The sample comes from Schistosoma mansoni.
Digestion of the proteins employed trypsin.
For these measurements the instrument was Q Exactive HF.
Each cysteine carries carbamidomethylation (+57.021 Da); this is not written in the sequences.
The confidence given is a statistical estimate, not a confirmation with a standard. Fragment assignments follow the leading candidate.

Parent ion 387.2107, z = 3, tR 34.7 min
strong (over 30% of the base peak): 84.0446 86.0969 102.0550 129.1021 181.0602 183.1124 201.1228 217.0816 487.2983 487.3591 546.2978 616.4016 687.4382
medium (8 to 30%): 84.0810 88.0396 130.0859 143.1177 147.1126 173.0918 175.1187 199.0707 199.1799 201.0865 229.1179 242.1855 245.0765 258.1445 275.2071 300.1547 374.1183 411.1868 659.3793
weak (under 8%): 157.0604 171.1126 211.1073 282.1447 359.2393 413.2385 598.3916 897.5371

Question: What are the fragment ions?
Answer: 147.1126 -> y1 +K | 275.2071 -> y2 +K | 487.3591 -> y4 +VL | 616.4016 -> y5 +E | 687.4382 -> y6 +A | 245.0765 -> b2 +DE | 374.1183 -> b3 +E | 129.1021 -> y1-H2O | 130.0859 -> y1-NH3 | 598.3916 -> y5-H2O | 897.5371 -> y8-H2O | 88.0396 -> a1 | 217.0816 -> a2 | 143.1177 -> internal-VA-CO | 171.1126 -> internal-VA | 173.0918 -> internal-AE-CO | 201.0865 -> internal-AE | 201.1228 -> internal-EV-CO | 211.1073 -> internal-EV-H2O | 229.1179 -> internal-EV | 242.1855 -> internal-LK | 282.1447 -> internal-EVA-H2O | 300.1547 -> internal-EVA | 413.2385 -> internal-AEVL | 84.0446 -> immonium E-H2O | 84.0810 -> immonium K-NH3 | 86.0969 -> immonium L/I | 102.0550 -> immonium E

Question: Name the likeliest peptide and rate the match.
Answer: {"DEEVAEVLKK": 0.99}